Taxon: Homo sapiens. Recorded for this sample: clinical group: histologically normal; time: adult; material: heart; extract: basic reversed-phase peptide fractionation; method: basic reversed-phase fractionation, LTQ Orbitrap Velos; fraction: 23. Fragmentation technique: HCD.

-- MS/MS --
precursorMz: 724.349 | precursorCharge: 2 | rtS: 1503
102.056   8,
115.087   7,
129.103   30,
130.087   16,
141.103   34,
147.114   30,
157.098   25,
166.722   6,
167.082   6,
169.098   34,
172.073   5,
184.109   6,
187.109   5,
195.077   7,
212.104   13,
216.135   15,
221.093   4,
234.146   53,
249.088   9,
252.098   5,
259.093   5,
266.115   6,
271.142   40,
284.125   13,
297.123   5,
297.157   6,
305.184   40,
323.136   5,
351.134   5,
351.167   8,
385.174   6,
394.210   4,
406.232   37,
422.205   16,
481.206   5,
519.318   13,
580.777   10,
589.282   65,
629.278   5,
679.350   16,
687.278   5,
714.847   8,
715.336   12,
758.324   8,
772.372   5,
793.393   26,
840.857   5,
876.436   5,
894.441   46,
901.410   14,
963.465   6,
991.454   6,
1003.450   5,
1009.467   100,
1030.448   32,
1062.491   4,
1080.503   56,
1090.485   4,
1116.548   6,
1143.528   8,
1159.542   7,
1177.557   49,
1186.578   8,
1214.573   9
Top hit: VGNPAN(deam)TNC(cam)LTASK (99%)
Molecular formula: C58H98N18O23S
Calculated monoisotopic mass: 1446.6773 Da
From protein: Malate dehydrogenase, cytoplasmic (MDH1, P40925)
Protein's organism: Homo sapiens
Measured neutral mass: 1446.683 Da
Order not fixed by the main ion series: V1-G2
Peaks accounted for: {"a2": 129.103, "y1-NH3": 130.087, "internal-PA-CO": 141.103, "y1": 147.114, "b2": 157.098, "internal-PA": 169.098, "internal-GN": 172.073, "internal-NP-CO": 184.109, "internal-NP": 212.104, "y2-H2O": 216.135, "y2": 234.146, "b3": 271.142, "internal-PAN(deam)": 284.125, "y3": 305.184, "b4-NH3": 351.167, "internal-PAN(deam)T": 385.174, "y4": 406.232, "b5-NH3": 422.205, "y5": 519.318, "y11^2": 589.282, "y6": 679.350, "y7": 793.393, "y8-H2O": 876.436, "y8": 894.441, "y9-H2O": 991.454, "y9": 1009.467, "y10-H2O": 1062.491, "y10": 1080.503, "y11-H2O": 1159.542, "y11": 1177.557}